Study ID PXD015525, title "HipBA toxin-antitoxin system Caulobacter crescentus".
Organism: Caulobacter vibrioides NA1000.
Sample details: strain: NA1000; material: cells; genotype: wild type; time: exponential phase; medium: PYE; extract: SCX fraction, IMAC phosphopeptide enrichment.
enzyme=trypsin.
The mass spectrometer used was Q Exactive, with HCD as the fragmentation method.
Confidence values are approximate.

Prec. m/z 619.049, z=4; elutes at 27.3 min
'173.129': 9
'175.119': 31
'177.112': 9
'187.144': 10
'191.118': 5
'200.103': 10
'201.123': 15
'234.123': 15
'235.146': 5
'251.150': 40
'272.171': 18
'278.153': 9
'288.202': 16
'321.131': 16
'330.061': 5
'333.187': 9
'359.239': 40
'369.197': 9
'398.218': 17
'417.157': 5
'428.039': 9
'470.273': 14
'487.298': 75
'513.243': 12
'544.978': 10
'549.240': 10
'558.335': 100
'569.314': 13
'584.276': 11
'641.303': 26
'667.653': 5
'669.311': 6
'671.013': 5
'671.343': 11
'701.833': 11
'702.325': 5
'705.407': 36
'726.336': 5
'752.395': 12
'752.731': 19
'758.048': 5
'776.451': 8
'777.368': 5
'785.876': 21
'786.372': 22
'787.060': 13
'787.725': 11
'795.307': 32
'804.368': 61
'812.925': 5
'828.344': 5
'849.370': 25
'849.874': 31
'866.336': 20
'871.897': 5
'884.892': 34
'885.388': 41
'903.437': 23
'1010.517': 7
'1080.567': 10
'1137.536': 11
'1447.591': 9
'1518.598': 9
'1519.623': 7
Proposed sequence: IHFDAGYVPAHQDMDAFAQALR (very strong)
Chemical formula: C111H161N31O32S
Theoretical neutral mass: 2472.1645 Da
Matched intensity: 66%
Bonds covered: 17 of 21
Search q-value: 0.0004
Source protein: 2-polyprenylphenol 6-hydroxylase accessory protein UbiB (ubiB, A0A0H3CCL8)
Residues: 339-360
Organism: Caulobacter vibrioides
Neutral mass: 2472.167 Da
Matched peaks: {"175.119": "y1", "200.103": "internal AQ", "251.150": "b2", "288.202": "y2", "359.239": "y3", "398.218": "b3", "470.273": "y4-17", "487.298": "y4", "513.243": "b4", "549.240": "internal PAHQD", "558.335": "y5", "584.276": "b5", "641.303": "b6", "701.833": "y12^2", "705.407": "y6", "726.336": "b13^2", "776.451": "y7", "777.368": "y14-17^2", "785.876": "y14^2", "786.372": "y14^2 13C", "804.368": "b7", "849.370": "b15^2", "849.874": "b15^2 13C", "884.892": "b16^2", "885.388": "b16^2 13C", "903.437": "b8", "1137.536": "y10"}